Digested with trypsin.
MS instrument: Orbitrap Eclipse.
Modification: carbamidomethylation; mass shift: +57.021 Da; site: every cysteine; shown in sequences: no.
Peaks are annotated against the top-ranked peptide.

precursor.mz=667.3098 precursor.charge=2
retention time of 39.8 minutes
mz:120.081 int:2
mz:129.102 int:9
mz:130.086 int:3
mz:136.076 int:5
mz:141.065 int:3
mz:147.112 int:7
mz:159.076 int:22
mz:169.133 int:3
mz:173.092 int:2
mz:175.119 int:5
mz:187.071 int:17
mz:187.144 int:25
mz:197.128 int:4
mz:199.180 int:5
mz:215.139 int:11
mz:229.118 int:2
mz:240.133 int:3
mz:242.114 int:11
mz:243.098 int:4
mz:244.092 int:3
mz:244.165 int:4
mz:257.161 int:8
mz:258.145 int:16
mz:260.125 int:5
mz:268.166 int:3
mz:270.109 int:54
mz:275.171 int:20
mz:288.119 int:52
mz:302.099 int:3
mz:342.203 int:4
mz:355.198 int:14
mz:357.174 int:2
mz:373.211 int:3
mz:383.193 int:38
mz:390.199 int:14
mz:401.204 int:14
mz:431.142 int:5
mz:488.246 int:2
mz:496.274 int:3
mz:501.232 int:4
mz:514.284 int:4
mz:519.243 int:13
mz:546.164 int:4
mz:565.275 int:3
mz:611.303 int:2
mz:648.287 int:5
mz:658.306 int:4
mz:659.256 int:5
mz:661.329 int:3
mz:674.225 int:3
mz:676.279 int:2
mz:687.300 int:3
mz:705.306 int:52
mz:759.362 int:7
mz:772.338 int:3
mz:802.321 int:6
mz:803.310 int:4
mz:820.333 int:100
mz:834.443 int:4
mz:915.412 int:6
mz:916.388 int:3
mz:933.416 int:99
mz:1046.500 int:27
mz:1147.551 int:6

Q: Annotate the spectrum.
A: 147.112: y1, 275.171: y2, 390.199: y3, 519.243: y4, 648.287: y5, 705.306: y6, 820.333: y7, 933.416: y8, 1046.500: y9, 1147.551: y10, 187.071: b2, 288.119: b3, 401.204: b4, 514.284: b5, 129.102: y1-H2O, 130.086: y1-NH3, 257.161: y2-H2O, 258.145: y2-NH3, 501.232: y4-H2O, 687.300: y6-H2O, 802.321: y7-H2O, 803.310: y7-NH3, 915.412: y8-H2O, 916.388: y8-NH3, 565.275: y10-H2O^2, 270.109: b3-H2O, 383.193: b4-H2O, 496.274: b5-H2O, 611.303: b6-H2O, 159.076: a2, 260.125: a3, 373.211: a4, 658.306: p-H2O^2, 173.092: int. AT, 187.144: int. TL-CO, 197.128: int. TL-H2O, 215.139: int. TL, 229.118: int. LD, 244.092: int. DQ, 302.099: int. DGE, 342.203: int. LLD, 431.142: int. DGEE

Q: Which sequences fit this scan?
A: DATLLDGEEDQK (prob. 99%)

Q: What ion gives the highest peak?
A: m/z 820.333 = y7; the last 7 residues (DGEEDQK), charge 1+.

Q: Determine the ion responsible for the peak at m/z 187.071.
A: Identity of m/z 187.071: b2 - the first 2 residues (DA), charge 1+.

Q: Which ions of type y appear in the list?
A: y1, y2, y3, y4, y5, y6, y7, y8, y9 and y10.